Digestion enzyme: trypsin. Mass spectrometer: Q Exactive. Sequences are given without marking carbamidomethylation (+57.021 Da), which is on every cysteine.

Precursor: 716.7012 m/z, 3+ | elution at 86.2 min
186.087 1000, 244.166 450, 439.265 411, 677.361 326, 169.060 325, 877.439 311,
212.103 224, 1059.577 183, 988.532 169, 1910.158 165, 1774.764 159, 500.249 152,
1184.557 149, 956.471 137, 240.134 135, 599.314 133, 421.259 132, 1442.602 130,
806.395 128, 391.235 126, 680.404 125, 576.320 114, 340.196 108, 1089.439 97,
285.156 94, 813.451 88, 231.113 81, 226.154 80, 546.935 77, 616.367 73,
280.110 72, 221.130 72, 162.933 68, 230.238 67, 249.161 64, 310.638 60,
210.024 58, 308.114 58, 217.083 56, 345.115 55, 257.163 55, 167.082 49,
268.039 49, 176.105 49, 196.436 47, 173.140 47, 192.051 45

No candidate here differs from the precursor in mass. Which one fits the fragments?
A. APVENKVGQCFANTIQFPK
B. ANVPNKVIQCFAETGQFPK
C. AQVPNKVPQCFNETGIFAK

Choice B (ANVPNKVIQCFAETGQFPK). b and y ions matched to peaks: 2 for A, 7 for B and 0 for C.

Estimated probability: 0.99
Marked peaks: b2-NH3+ at 169.06 | b2+ at 186.09 | int. PN at 212.10 | y2-H2O+ at 226.15 | y2+ at 244.17 | a3+ at 257.16 | b3+ at 285.16 | int. PNK at 340.20 | y3+ at 391.24 | int. VPNK at 439.27 | y5+ at 576.32 | y6+ at 677.36 | int. PNKVIQ at 680.40 | y8+ at 877.44